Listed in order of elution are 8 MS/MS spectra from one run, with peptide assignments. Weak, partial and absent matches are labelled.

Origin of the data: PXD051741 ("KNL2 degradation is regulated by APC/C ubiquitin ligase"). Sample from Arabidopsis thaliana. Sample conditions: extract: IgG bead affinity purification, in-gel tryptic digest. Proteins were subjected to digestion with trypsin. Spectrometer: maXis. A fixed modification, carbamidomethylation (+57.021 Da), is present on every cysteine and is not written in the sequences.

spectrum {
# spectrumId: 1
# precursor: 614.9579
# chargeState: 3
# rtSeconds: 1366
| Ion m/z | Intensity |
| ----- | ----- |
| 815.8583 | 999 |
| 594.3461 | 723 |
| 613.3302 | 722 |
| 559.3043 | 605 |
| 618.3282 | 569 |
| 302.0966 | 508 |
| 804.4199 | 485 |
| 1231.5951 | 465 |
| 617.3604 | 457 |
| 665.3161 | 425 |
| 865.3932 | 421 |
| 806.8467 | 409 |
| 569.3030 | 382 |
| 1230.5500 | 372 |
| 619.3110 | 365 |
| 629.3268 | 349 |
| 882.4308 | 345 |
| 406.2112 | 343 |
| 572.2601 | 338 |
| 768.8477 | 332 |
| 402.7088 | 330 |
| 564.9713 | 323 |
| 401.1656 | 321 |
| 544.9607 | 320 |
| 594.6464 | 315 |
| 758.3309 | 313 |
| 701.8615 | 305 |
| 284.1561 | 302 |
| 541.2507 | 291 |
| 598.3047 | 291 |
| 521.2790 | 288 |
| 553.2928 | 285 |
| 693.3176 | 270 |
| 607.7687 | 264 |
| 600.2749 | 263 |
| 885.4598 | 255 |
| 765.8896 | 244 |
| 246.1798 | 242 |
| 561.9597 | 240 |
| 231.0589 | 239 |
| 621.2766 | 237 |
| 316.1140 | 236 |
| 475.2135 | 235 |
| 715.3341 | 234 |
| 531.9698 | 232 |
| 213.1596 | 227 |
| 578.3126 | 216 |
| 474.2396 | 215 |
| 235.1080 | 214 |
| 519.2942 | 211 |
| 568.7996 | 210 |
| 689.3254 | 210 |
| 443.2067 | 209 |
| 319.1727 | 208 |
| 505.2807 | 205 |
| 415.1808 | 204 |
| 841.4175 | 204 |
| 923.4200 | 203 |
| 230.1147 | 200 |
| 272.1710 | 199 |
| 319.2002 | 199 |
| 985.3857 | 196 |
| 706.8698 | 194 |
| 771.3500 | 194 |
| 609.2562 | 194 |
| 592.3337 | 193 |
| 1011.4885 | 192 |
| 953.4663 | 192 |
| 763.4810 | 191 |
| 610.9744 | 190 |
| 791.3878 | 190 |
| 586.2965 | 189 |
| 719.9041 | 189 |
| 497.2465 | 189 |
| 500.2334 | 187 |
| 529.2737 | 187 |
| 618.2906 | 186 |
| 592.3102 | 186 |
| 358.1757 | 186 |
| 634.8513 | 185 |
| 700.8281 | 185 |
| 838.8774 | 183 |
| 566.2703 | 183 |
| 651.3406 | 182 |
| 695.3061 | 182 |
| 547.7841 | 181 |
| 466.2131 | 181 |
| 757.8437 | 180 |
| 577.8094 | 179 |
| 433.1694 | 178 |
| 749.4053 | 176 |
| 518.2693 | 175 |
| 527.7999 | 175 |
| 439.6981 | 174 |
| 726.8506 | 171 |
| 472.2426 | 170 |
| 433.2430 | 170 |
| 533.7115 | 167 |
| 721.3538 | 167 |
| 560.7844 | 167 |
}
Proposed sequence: IVDDAVSGGGNHESVCVK
Certainty: 99%
Lower-ranked matches: -
Stretches of unproven order: G8-H12, V17-K18
Assignments:
b2: 213.16
y2: 246.18
internal DDA: 302.10
internal VDDA: 401.17
y3: 406.21
b4: 443.21
y4: 505.28
y11 2+: 572.26
y5: 592.31
y13 2+: 665.32
y14 2+: 700.83
y6: 721.35
y16-H2O 2+: 806.85
y16 2+: 815.86
y17 2+: 865.39
y12: 1230.55

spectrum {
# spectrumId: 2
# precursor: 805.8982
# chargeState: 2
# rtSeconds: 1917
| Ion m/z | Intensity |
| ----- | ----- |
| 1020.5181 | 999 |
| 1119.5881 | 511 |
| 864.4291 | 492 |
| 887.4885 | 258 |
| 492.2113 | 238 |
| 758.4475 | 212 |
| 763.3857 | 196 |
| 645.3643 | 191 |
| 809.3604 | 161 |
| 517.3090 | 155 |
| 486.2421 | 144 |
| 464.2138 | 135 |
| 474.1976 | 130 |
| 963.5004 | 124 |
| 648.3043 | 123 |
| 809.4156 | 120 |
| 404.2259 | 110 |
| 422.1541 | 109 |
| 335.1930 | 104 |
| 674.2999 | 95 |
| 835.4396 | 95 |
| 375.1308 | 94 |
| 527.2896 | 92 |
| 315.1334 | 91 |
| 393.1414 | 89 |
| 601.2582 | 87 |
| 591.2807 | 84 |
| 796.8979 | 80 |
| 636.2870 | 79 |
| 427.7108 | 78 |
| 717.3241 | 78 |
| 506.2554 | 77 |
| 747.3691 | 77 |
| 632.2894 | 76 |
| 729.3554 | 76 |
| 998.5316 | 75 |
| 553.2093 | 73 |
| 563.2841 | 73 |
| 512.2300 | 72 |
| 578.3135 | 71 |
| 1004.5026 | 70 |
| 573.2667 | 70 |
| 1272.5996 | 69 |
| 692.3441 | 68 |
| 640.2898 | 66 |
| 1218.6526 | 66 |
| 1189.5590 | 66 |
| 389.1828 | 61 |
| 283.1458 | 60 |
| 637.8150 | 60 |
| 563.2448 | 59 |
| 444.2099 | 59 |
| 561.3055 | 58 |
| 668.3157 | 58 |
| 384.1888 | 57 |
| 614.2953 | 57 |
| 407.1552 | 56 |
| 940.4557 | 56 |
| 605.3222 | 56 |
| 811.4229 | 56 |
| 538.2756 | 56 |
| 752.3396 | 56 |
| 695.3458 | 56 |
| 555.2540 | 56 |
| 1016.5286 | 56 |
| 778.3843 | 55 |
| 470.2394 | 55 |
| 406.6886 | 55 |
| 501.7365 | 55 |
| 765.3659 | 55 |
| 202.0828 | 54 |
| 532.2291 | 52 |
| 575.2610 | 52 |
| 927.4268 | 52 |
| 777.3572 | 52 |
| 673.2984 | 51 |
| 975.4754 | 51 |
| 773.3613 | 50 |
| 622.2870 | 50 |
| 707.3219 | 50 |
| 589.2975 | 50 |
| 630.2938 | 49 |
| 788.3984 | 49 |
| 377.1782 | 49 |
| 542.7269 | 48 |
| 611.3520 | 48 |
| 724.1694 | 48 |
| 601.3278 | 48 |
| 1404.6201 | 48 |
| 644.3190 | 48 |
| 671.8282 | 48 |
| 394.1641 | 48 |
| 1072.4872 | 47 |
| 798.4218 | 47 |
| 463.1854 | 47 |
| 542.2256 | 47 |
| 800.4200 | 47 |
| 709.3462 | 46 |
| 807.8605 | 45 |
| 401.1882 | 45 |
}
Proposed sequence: TGSM(ox)VVGVTADEISTK
Certainty: 99%
Lower-ranked matches: -
Stretches of unproven order: T1-M4, D11-I13, S14-K16
Assignments:
y3: 335.19
b4-H2O: 375.13
b4: 393.14
a5: 464.21
b5-H2O: 474.20
b5: 492.21
a6: 563.28
b6-H2O: 573.27
b6: 591.28
b7-H2O: 630.29
b7: 648.30
y6: 692.34
b8-H2O: 729.36
b8: 747.37
y7: 763.39
p-H2O 2+: 796.90
y8: 864.43
y9: 963.50
y10: 1020.52
y11: 1119.59
y12: 1218.65

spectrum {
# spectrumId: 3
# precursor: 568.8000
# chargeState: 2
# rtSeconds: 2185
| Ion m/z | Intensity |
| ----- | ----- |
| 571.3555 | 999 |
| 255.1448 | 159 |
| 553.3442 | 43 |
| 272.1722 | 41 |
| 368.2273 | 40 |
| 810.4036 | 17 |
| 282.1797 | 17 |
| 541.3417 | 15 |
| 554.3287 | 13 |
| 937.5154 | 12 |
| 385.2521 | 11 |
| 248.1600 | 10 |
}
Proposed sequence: GVGLSFGGDVTK
Certainty: 60%
Lower-ranked matches: -
Assignments:
y2: 248.16
y8: 810.40

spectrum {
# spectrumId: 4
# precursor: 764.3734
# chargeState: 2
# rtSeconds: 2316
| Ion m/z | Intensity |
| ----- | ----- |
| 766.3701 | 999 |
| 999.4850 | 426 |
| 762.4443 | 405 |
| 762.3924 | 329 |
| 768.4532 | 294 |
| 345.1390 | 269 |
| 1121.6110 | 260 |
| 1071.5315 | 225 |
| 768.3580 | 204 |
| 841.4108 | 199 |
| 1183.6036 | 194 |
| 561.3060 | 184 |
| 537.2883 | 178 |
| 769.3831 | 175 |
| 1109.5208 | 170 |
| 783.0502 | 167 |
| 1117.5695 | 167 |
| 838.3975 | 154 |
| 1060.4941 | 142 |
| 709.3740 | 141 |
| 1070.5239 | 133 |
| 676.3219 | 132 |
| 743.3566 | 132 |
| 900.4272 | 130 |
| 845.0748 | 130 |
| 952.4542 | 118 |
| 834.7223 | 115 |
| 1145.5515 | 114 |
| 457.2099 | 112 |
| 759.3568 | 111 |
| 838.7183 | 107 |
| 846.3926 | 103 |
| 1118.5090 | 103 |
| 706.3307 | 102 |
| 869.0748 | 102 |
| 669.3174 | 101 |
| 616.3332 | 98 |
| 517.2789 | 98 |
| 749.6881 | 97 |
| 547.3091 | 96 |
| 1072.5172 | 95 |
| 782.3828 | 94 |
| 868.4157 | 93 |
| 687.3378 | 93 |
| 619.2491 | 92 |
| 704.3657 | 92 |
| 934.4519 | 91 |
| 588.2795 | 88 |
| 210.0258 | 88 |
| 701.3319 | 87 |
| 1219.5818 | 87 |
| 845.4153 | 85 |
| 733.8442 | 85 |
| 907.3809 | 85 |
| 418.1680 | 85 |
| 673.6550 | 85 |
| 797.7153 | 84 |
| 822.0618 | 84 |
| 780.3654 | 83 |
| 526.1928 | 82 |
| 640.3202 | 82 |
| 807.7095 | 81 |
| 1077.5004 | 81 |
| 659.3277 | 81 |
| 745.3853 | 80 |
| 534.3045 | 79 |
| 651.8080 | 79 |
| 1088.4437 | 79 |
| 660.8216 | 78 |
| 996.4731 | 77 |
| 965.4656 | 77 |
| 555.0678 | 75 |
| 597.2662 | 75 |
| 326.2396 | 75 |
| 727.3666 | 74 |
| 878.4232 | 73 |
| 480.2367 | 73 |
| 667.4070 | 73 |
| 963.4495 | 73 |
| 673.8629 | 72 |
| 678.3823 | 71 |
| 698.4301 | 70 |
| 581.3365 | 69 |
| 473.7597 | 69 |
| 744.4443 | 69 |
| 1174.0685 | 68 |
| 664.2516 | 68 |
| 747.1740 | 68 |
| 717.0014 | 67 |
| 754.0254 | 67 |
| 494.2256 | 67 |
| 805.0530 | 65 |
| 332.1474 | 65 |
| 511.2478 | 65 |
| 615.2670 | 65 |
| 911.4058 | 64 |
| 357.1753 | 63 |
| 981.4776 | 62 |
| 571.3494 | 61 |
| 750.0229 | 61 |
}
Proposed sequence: SEQLAGTVQFYER
Certainty: 90%
Lower-ranked matches: -
Stretches of unproven order: S1-Q3, G6-T7, V8-R13
Assignments:
b3: 345.14
b5-H2O: 511.25
y4-NH3: 597.27
b7-H2O: 669.32
y6: 841.41
y8-H2O: 981.48
y8: 999.49
y9: 1070.52
y10: 1183.60

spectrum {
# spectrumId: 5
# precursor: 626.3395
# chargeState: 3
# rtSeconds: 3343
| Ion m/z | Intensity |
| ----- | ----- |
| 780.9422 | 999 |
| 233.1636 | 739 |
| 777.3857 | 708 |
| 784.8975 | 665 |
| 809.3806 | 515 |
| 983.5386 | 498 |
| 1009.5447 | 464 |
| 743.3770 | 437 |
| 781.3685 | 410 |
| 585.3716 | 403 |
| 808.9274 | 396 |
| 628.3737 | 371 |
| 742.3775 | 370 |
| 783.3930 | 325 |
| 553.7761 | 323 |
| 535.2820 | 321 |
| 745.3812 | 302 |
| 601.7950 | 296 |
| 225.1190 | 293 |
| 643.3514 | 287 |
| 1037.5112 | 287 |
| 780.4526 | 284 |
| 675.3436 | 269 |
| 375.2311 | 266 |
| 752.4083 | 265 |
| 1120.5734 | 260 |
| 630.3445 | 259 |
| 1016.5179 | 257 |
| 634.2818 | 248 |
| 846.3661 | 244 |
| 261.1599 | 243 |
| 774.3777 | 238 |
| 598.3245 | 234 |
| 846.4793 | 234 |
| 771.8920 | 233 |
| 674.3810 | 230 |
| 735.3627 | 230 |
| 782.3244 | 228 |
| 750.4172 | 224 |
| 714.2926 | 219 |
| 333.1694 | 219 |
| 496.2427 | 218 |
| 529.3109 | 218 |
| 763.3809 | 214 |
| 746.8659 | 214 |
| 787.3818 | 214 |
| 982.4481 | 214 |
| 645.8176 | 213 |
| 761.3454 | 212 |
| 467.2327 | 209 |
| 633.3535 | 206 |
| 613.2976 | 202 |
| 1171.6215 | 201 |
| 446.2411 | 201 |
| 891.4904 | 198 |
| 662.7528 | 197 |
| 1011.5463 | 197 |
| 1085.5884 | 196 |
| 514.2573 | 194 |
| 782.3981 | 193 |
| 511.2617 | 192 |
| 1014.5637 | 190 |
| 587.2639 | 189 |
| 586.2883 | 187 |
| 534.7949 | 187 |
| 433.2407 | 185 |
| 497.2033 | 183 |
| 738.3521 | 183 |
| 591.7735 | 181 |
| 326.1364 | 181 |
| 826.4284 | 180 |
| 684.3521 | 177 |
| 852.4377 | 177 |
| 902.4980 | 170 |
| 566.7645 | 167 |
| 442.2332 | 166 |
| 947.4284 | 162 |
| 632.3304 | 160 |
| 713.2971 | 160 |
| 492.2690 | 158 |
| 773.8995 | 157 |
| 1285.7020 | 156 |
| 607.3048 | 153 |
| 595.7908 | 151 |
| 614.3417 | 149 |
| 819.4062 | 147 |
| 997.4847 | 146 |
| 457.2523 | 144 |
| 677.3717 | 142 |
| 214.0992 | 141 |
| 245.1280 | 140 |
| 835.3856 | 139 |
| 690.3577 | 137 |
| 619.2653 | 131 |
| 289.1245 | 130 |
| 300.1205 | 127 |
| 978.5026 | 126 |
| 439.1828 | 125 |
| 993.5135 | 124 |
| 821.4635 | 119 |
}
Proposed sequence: FINAFLSTHNFPISIR
Certainty: 90%
Lower-ranked matches: -
Protein's organism: Arabidopsis thaliana
Stretches of unproven order: F1-I2, N3-A4, F5-L6, S7-T8, N10-F11, P12-I13, S14-R16
Assignments:
a2: 233.16
b2: 261.16
y3: 375.23
b4: 446.24
y8 2+: 492.27
y5: 585.37
b13-NH3 2+: 743.38
y14 2+: 808.93
y7: 846.48
y8: 983.54
y10: 1171.62

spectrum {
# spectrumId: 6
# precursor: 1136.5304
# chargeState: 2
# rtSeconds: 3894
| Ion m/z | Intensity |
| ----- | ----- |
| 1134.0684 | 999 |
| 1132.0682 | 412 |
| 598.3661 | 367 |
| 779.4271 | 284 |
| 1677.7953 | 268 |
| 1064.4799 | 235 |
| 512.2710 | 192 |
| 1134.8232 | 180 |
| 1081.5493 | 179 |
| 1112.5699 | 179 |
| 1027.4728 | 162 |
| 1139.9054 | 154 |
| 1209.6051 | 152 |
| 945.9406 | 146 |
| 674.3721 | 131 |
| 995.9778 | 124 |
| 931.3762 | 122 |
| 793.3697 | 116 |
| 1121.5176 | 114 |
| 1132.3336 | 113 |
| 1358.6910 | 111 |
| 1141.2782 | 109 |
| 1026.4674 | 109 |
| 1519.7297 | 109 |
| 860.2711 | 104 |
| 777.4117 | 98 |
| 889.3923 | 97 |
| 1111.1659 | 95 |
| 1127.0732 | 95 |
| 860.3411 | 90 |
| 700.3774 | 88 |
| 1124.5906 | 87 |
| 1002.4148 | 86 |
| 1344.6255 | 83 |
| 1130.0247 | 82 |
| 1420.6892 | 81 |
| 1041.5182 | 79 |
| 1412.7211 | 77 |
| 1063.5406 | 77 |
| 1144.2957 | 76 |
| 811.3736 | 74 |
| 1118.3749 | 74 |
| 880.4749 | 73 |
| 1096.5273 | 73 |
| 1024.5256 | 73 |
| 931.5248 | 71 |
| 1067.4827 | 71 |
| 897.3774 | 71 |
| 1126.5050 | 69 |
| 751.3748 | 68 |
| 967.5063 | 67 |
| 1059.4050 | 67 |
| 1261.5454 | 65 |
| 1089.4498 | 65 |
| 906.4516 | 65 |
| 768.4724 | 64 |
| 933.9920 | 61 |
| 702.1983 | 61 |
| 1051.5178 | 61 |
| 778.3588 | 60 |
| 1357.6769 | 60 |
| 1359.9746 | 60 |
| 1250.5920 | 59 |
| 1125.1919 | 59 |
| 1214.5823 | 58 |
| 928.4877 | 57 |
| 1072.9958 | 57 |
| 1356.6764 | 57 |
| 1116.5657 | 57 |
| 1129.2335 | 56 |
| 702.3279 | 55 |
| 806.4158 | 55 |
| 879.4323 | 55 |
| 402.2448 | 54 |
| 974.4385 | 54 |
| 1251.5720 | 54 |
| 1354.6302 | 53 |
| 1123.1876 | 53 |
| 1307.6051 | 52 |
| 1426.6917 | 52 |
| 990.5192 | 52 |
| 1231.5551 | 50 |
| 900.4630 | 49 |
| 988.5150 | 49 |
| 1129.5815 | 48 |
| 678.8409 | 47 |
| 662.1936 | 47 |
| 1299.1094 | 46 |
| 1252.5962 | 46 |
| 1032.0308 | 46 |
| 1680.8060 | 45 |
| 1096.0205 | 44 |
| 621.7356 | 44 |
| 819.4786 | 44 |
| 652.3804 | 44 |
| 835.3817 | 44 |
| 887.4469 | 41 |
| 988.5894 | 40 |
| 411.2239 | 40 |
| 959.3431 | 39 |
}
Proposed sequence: (ac)-M(ox)NGGDEVVAASADPSLPLEWR
Certainty: 90%
Lower-ranked matches: -
Stretches of unproven order: M1-V8, D13-L16, P17-R21
Assignments:
y5: 700.38
b8: 860.34
b9: 931.38
b10: 1002.41
b11: 1089.45
y9: 1112.57
y13: 1412.72

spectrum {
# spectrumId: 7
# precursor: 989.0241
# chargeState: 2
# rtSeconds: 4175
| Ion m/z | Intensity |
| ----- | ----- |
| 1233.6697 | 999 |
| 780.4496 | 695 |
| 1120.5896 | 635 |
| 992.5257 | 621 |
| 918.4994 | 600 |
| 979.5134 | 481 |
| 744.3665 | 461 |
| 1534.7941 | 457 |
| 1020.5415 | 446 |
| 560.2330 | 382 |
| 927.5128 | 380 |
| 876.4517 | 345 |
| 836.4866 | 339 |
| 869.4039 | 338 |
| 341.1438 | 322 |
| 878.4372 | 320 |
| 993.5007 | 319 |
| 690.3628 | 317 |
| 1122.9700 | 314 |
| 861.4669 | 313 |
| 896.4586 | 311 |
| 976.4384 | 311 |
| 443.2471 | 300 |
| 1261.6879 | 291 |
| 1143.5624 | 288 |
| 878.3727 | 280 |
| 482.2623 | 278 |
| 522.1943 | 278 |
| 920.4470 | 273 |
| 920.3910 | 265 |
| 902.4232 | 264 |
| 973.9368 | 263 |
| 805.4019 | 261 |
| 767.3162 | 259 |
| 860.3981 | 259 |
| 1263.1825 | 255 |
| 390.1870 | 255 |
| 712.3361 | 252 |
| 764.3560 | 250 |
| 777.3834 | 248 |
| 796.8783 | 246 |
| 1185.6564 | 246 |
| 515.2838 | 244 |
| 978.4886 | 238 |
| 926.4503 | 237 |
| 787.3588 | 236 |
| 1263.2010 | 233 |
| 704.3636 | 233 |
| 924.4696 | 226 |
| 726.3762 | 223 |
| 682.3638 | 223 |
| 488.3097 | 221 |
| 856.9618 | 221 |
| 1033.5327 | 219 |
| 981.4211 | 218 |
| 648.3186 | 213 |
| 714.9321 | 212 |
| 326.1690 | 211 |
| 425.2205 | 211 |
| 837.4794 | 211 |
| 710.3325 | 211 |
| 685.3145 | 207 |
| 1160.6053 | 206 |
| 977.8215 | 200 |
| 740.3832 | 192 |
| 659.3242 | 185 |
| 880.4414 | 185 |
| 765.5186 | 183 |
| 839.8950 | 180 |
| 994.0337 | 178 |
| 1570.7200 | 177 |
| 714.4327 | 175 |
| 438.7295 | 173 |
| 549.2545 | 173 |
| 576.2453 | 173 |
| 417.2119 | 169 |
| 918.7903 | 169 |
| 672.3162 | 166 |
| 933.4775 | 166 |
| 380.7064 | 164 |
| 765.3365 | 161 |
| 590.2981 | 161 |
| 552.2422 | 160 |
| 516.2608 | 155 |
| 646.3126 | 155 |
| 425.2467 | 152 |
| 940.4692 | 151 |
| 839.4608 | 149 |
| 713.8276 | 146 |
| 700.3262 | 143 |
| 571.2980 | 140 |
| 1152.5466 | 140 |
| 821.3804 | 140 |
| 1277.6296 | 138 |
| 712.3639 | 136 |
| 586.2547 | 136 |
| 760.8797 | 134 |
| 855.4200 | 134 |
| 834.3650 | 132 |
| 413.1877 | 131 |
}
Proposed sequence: LTEVDSVLTTGEIMDLIK
Certainty: 90%
Lower-ranked matches: -
Stretches of unproven order: L1-V4, D5-V7, E12-M14, D15-K18
Assignments:
b3-H2O: 326.17
b4-H2O: 425.25
b4: 443.25
y4: 488.31
y6-H2O: 714.43
b7-H2O: 726.38
b7: 744.37
b8-H2O: 839.46
y7: 861.47
y8: 918.50
y10: 1120.59
y11: 1233.67
y14: 1534.79

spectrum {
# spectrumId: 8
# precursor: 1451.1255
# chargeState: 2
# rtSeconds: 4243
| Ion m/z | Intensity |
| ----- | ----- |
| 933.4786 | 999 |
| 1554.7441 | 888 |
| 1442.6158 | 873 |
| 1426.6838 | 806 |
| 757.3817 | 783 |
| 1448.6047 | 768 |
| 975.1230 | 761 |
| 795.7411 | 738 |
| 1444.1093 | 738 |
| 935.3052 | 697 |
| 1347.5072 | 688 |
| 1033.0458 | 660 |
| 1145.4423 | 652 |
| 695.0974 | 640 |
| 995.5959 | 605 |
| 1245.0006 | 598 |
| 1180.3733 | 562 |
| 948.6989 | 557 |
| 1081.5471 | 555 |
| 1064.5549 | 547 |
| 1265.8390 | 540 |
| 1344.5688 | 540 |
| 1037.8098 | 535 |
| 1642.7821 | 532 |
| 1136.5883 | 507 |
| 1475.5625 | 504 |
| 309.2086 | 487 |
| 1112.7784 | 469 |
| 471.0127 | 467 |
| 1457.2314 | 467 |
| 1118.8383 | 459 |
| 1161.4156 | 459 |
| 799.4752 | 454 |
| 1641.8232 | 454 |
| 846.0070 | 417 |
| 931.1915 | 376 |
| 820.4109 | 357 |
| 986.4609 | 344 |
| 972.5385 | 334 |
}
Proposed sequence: DVAEGWELVENLAQSDGNYNEDYDR
Certainty: 60%
Lower-ranked matches: -
Assignments:
y9: 1145.44
y11: 1347.51
b13: 1426.68
p-NH3 2+: 1442.62
y12: 1475.56
b14: 1554.74